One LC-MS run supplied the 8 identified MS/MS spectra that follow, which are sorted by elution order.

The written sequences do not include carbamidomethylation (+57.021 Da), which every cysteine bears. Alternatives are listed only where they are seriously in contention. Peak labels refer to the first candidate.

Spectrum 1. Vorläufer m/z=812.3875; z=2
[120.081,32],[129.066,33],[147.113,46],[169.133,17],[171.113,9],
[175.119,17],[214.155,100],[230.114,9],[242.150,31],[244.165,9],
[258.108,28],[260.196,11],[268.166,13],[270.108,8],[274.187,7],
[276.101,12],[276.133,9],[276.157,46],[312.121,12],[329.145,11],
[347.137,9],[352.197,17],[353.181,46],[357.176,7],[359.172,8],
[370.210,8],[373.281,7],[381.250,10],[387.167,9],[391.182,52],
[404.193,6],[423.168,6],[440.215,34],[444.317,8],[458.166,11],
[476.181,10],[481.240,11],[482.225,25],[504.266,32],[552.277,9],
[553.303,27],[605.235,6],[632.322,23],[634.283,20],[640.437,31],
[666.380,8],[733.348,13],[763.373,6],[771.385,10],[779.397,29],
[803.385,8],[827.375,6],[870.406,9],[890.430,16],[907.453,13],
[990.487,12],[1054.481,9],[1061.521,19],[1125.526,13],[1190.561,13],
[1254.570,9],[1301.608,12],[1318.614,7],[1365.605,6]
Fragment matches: 147.113 y1+ +K; 276.157 y2+ +E; 391.182 y3+ +D; 504.266 y4+ +I; 632.322 y5+ +Q; 779.397 y6+ +F; 907.453 y7+ +Q; 1054.481 y8+ +M(ox); 1125.526 y9+ +A; 1254.570 y10+ +E; 242.150 b2+ +QI; 370.210 b3+ +Q; 890.430 y7-NH3+; 990.487 y8-CH4SO+; 1061.521 y9-CH4SO+; 1190.561 y10-CH4SO+; 1365.605 y11-NH3+; 352.197 b3-H2O+; 353.181 b3-NH3+; 481.240 b4-H2O+; 482.225 b4-NH3+; 552.277 b5-H2O+; 827.375 b7-H2O+; 214.155 a2+; 803.385 precursor-H2O++; 230.114 int. QE-CO; 258.108 int. QE; 276.101 int. M(ox)Q; 276.133 int. QF; 329.145 int. QEA; 347.137 int. AM(ox)Q; 357.176 int. QID; 404.193 int. QFQ; 423.168 int. M(ox)QF; 476.181 int. QEAM(ox); 120.081 Imm-F
Suggested sequence: QIQEAM(ox)QFQIDEK (99%)
Matched intensity: 67%; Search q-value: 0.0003; Order not fixed by the main ion series: Q1-I2

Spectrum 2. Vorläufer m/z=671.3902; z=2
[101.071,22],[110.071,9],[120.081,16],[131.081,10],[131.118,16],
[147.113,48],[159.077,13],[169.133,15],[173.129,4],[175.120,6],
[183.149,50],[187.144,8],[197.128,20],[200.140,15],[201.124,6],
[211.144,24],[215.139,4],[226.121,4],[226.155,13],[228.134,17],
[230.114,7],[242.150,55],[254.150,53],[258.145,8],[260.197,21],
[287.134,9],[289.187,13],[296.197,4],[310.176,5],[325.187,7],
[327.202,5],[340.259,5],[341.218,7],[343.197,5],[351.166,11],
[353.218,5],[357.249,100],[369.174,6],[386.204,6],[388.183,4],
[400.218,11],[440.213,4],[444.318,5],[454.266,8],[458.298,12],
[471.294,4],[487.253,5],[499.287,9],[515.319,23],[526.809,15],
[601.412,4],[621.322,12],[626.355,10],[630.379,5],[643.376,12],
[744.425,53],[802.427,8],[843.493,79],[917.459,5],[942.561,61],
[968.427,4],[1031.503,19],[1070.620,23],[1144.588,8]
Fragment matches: 147.113 y1+ +K; 260.197 y2+ +L; 357.249 y3+ +P; 458.298 y4+ +T; 515.319 y5+ +G; 643.376 y6+ +Q; 744.425 y7+ +T; 843.493 y8+ +V; 942.561 y9+ +V; 1070.620 y10+ +Q; 159.077 b2+ +GT; 400.218 b4+ +IQ; 499.287 b5+ +V; 626.355 y6-NH3+; 526.809 y10-H2O++; 254.150 b3-H2O+; 131.081 a2+; 471.294 a5+; 173.129 int. VT-CO; 183.149 int. PL-CO; 187.144 int. TI-CO; 197.128 int. TI-H2O; 200.140 int. QV-CO; 201.124 int. VT; 211.144 int. PL; 215.139 int. TI; 228.134 int. QV; 230.114 int. TQ; 242.150 int. IQ; 287.134 int. TQG; 325.187 int. TIQ-H2O; 327.202 int. QVV; 341.218 int. IQV; 343.197 int. TIQ; 386.204 int. VTQG; 388.183 int. TQGT; 101.071 Imm-Q
Suggested sequence: GTIQVVTQGTPLK (99%)
Matched intensity: 79%; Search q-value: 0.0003; Order not fixed by the main ion series: G1-T2

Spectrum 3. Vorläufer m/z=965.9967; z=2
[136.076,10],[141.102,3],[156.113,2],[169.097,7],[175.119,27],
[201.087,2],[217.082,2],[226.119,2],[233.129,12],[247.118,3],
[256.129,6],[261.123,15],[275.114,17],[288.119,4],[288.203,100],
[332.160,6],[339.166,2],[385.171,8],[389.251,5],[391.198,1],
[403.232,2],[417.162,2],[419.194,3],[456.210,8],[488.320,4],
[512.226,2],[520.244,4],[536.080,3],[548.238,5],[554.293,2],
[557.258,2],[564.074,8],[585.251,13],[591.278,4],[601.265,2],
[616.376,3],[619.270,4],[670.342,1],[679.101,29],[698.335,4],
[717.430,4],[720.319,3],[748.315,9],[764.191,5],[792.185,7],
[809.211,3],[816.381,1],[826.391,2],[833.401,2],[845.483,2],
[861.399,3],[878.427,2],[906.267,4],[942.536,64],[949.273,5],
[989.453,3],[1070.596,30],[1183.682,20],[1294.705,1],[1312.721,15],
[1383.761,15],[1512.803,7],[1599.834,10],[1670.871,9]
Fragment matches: 175.119 y1+ +R; 288.203 y2+ +L; 389.251 y3+ +T; 488.320 y4+ +V; 616.376 y5+ +Q; 717.430 y6+ +T; 845.483 y7+ +Q; 942.536 y8+ +P; 1070.596 y9+ +Q; 1183.682 y10+ +I; 1312.721 y11+ +E; 1383.761 y12+ +A; 1512.803 y13+ +E; 1599.834 y14+ +S; 1670.871 y15+ +A; 261.123 b2+ +YP; 332.160 b3+ +A; 419.194 b4+ +S; 548.238 b5+ +E; 619.270 b6+ +A; 748.315 b7+ +E; 861.399 b8+ +I; 989.453 b9+ +Q; 1294.705 y11-H2O+; 601.265 b6-H2O+; 233.129 a2+; 391.198 a4+; 520.244 a5+; 591.278 a6+; 720.319 a7+; 833.401 a8+; 141.102 int. PA-CO; 169.097 int. PA; 201.087 int. EA; 217.082 int. SE; 226.119 int. QP; 256.129 int. PAS; 288.119 int. ASE; 385.171 int. PASE; 417.162 int. SEAE; 456.210 int. PASEA; 554.293 int. PQTQV; 585.251 int. PASEAE; 136.076 Imm-Y
Suggested sequence: YPASEAEIQPQTQVTLR (99%)
Matched intensity: 82%; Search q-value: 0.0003; Order not fixed by the main ion series: Y1-P2

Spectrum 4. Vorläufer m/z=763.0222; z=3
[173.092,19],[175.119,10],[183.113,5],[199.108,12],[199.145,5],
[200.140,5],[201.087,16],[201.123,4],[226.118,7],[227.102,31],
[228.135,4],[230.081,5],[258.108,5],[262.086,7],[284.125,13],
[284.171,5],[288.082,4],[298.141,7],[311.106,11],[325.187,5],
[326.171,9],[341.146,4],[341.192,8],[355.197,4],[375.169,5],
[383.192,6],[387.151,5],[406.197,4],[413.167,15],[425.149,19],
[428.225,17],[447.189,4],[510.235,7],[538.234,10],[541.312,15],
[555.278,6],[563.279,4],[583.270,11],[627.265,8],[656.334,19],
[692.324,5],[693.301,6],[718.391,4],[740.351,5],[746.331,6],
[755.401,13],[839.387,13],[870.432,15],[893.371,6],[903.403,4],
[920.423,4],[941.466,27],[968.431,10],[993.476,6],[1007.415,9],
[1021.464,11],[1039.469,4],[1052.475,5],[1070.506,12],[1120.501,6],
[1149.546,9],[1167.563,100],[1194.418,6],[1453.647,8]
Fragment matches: 284.171 y2+ +HK; 341.192 y3+ +G; 428.225 y4+ +S; 541.312 y5+ +I; 656.334 y6+ +D; 755.401 y7+ +V; 870.432 y8+ +D; 941.466 y9+ +A; 1070.506 y10+ +E; 1167.563 y11+ +P; 201.087 b2+ +AE; 258.108 b3+ +G; 583.270 b6+ +PEV; 746.331 b7+ +Y; 893.371 b8+ +M(ox); 1007.415 b9+ +N; 1120.501 b10+ +L; 1149.546 y11-H2O+; 173.092 a2+; 555.278 a6+; 183.113 int. IS-H2O; 199.108 int. PE-CO; 200.140 int. NL-CO; 201.123 int. IS; 227.102 int. PE; 228.135 int. NL; 262.086 int. M(ox)N; 284.125 int. EGP; 298.141 int. PEA; 311.106 int. YM(ox); 325.187 int. NLP; 326.171 int. PEV; 375.169 int. M(ox)NL; 383.192 int. GPEV; 413.167 int. EGPE; 425.149 int. YM(ox)N; 538.234 int. YM(ox)NL; 627.265 int. PEADVD
Suggested sequence: AEGPEVYM(ox)NLPEADVDISGHK (99%)
Matched intensity: 77%; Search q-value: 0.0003; Order not fixed by the main ion series: A1-E2, P4-V6, H20-K21

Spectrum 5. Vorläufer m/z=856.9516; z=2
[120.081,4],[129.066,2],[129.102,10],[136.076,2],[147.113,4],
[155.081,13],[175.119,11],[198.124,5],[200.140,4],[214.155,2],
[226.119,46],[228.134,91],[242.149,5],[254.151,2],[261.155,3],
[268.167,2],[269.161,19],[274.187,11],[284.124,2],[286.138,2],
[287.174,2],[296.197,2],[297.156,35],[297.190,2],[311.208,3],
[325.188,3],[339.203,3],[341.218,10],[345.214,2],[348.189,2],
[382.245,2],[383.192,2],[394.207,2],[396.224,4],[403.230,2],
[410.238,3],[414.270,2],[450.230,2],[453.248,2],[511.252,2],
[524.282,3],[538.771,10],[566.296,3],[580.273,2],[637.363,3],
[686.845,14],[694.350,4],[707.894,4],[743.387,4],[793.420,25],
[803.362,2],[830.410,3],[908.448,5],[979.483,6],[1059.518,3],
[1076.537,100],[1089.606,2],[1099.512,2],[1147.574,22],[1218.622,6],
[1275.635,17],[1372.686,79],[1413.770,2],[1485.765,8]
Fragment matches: 175.119 y1+ +R; 274.187 y2+ +V; 403.230 y3+ +E; 566.296 y4+ +Y; 694.350 y5+ +Q; 793.420 y6+ +V; 908.448 y7+ +D; 979.483 y8+ +A; 1076.537 y9+ +P; 538.771 y9++; 1147.574 y10+ +A; 1218.622 y11+ +A; 1275.635 y12+ +G; 1372.686 y13+ +P; 686.845 y13++; 1485.765 y14+ +L; 743.387 y14++; 228.134 b2+ +VQ; 341.218 b3+ +L; 637.363 b7+; 1059.518 y9-NH3+; 200.140 a2+; 129.066 int. GA; 155.081 int. PG; 214.155 int. QL-CO; 226.119 int. PGA; 242.149 int. QL; 268.167 int. LPG; 284.124 int. PAD; 286.138 int. ADV; 297.156 int. PGAA; 339.203 int. QLP; 383.192 int. PADV; 394.207 int. PGAAP; 396.224 int. QLPG; 511.252 int. PADVQ; 136.076 Imm-Y
Suggested sequence: VQLPGAAPADVQYEVR (99%)
Matched intensity: 86%; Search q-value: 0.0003; Order not fixed by the main ion series: V1-Q2

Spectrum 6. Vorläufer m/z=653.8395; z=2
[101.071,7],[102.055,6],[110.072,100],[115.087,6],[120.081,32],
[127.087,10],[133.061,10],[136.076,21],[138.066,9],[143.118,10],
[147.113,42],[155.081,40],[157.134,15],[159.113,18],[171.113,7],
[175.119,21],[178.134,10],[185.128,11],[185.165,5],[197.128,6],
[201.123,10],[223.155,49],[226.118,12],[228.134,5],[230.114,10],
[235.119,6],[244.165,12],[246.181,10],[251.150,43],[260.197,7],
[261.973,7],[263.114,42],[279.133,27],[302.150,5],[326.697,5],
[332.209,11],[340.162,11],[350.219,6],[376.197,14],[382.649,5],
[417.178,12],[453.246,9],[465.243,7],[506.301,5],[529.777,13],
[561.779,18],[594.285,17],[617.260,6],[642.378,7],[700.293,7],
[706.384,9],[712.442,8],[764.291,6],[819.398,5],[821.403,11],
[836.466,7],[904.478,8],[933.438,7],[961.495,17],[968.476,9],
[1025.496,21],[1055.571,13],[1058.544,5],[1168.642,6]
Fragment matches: 147.113 y1+ +K; 246.181 y2+ +V; 506.301 y4+ +M(ox)I; 706.384 y6+ +AE; 821.403 y7+ +D; 968.476 y8+ +F; 1025.496 y9+ +G; 561.779 y10++ +P; 185.128 b2+ +LA; 642.378 y6-CH4SO+; 904.478 y8-CH4SO+; 961.495 y9-CH4SO+; 529.777 y10-CH4SO++; 157.134 a2+; 226.118 int. APG; 302.150 int. PGF; 417.178 int. PGFD; 617.260 int. PGFDAE; 102.055 Imm-E; 120.081 Imm-F
Suggested sequence: LAPGFDAEM(ox)IVK (99%)
Matched intensity: 30%; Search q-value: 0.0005; Order not fixed by the main ion series: L1-A2, A7-E8, M9-I10

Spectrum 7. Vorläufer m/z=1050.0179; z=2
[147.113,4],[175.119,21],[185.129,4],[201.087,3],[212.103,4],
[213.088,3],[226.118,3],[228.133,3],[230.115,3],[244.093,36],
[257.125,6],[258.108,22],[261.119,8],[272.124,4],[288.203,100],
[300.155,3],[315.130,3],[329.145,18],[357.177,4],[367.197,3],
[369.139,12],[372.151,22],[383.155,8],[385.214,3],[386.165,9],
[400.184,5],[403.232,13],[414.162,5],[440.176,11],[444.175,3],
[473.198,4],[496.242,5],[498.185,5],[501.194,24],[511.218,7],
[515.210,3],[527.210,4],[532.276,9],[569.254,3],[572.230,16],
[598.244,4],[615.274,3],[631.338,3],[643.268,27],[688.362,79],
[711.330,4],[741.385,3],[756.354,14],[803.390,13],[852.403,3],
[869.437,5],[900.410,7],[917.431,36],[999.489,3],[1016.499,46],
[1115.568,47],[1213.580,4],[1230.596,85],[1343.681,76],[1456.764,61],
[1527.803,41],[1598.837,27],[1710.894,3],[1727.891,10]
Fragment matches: 175.119 y1+ +R; 288.203 y2+ +L; 403.232 y3+ +D; 532.276 y4+ +E; 631.338 y5+ +V; 688.362 y6+ +G; 803.390 y7+ +D; 917.431 y8+ +N; 1016.499 y9+ +V; 1115.568 y10+ +V; 1230.596 y11+ +D; 1343.681 y12+ +L; 1456.764 y13+ +L; 1527.803 y14+ +A; 1598.837 y15+ +A; 1727.891 y16+ +E; 244.093 b2+ +DQ; 372.151 b3+ +Q; 501.194 b4+ +E; 572.230 b5+ +A; 643.268 b6+ +A; 756.354 b7+ +L; 869.437 b8+ +L; 900.410 y8-NH3+; 1213.580 y11-NH3+; 852.403 b8-NH3+; 473.198 a4+; 615.274 a6+; 185.129 int. AL; 201.087 int. EA; 230.115 int. QE-CO; 257.125 int. QQ; 258.108 int. QE; 272.124 int. EAA; 329.145 int. QEA; 386.165 int. QQE; 400.184 int. QEAA
Suggested sequence: DQQEAALLDVVNDGVEDLR (99%)
Matched intensity: 88%; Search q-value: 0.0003; Order not fixed by the main ion series: D1-Q2

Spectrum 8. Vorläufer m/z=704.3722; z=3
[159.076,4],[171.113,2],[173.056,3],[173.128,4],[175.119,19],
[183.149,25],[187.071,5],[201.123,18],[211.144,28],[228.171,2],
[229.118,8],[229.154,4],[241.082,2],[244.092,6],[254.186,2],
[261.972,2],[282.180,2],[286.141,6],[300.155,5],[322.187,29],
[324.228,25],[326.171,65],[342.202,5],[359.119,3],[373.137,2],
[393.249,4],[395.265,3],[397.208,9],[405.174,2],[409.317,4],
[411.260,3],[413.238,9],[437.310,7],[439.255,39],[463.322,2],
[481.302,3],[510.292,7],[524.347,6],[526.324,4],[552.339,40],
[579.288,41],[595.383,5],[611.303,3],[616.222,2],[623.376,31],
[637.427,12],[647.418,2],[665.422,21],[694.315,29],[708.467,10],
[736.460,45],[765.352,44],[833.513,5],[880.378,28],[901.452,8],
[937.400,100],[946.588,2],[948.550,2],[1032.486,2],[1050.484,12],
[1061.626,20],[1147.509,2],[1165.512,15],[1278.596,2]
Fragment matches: 175.119 y1+ +R; 322.187 y2+ +F; 579.288 y4+ +QE; 694.315 y5+ +D; 765.352 y6+ +A; 880.378 y7+ +D; 937.400 y8+ +G; 1050.484 y9+ +I; 1165.512 y10+ +D; 1278.596 y11+ +L; 211.144 b2+ +LP; 324.228 b3+ +I; 437.310 b4+ +L; 552.339 b5+ +D; 665.422 b6+ +I; 736.460 b7+ +A; 833.513 b8+ +P; 946.588 b9+ +L; 1061.626 b10+ +D; 1147.509 y10-H2O+; 647.418 b6-H2O+; 183.149 a2+; 409.317 a4+; 524.347 a5+; 637.427 a6+; 708.467 a7+; 159.076 int. DA-CO; 171.113 int. IG; 173.056 int. GD; 187.071 int. DA; 201.123 int. LD-CO; 229.118 int. LD; 244.092 int. DQ; 282.180 int. IAP; 286.141 int. DIG; 300.155 int. DIA; 326.171 int. PLD; 342.202 int. ILD; 359.119 int. GDAD; 373.137 int. DQE; 395.265 int. IAPL; 397.208 int. DIAP; 405.174 int. QEF; 413.238 int. LDIA; 439.255 int. PILD; 611.303 int. PLDIGD; 623.376 int. PILDIA
Suggested sequence: LPILDIAPLDIGDADQEFR (99%)
Matched intensity: 93%; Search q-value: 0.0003; Order not fixed by the main ion series: L1-P2, Q16-E17

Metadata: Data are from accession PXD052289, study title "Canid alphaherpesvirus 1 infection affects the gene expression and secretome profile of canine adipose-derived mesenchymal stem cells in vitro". The material is from Canis lupus familiaris. The sample: material: secretome (conditioned medium) of adipose-derived mesenchymal stem cells; medium: DMEM low glucose. The peptides come from proteins digested with trypsin. The mass spectrometer was Q Exactive Plus.